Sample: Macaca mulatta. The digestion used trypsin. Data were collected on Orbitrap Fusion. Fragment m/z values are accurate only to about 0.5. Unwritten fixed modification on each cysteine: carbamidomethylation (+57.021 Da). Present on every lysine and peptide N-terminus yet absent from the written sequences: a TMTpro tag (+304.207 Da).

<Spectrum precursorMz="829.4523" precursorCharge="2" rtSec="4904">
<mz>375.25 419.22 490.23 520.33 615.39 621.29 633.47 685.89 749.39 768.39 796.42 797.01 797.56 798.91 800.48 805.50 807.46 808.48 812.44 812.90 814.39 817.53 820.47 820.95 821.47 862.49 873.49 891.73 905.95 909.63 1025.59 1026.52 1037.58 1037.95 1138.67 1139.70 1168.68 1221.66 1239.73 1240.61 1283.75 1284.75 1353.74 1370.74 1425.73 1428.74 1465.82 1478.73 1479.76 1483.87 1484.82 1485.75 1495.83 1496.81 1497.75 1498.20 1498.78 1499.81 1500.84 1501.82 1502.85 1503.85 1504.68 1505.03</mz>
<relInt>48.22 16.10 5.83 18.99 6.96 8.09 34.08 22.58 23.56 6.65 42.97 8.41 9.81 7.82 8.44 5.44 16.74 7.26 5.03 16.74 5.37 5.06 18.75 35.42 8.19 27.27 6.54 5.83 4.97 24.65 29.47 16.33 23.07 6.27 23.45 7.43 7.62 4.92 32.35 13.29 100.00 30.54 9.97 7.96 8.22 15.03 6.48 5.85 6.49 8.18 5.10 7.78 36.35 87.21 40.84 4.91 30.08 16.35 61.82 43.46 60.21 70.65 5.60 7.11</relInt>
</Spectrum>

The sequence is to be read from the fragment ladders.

The precursor, m/z 829.4523 with charge state 2+, has neutral mass 1656.890 Da.

In the y series, reading runs from the C-terminus and begins at water plus a proton (19.018):
y? 375.25: +356.23 = a gap (residues unknown)
y? 490.23: +114.98 = D
y? 621.29: +131.06 = M
y? 749.39: +128.10 = Q
y? 862.49: +113.10 = L/I
y? 1025.59: +163.10 = Y
y? 1138.67: +113.08 = L/I
y? 1239.73: +101.06 = T
Intact peptide (MH+) less the final y ion: 418.17 = N with the terminal +304.21

The b series goes from the N-terminus, and its starting value is a proton (1.007):
b1 419.22: +418.21 = N with the terminal +304.21
b2 520.33: +101.11 = T
b3 633.47: +113.14 = L/I
b4 796.42: +162.95 = Y
b5 909.63: +113.21 = L/I
b6 1037.58: +127.95 = Q
b7 1168.68: +131.10 = M
b8 1283.75: +115.07 = D
b9 1370.74: +86.99 = S
b10 1483.87: +113.13 = L/I
MH+ less water exceeds the last b ion by 156.02, corresponding to R

The peptide matched here is NTLYLQMDSLR; its mass is calculated as 1656.883 Da. The ladders do not distinguish L from I.

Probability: 99%
Peak identities: 375.25 = y3, 490.23 = y4, 621.29 = y5, 749.39 = y6, 862.49 = y7, 1025.59 = y8, 1138.67 = y9, 1239.73 = y10, 419.22 = b1, 520.33 = b2, 633.47 = b3, 796.42 = b4, 909.63 = b5, 1037.58 = b6, 1168.68 = b7, 1283.75 = b8, 1370.74 = b9, 1483.87 = b10, 1221.66 = y10-H2O, 615.39 = b3-H2O, 891.73 = b5-H2O, 1353.74 = b9-NH3, 1465.82 = b10-H2O, 768.39 = a4, 820.47 = precursor-H2O²⁺, 1026.52 = y8 M+1, 1139.70 = y9 M+1, 1240.61 = y10 M+1, 1284.75 = b8 M+1, 1484.82 = b10 M+1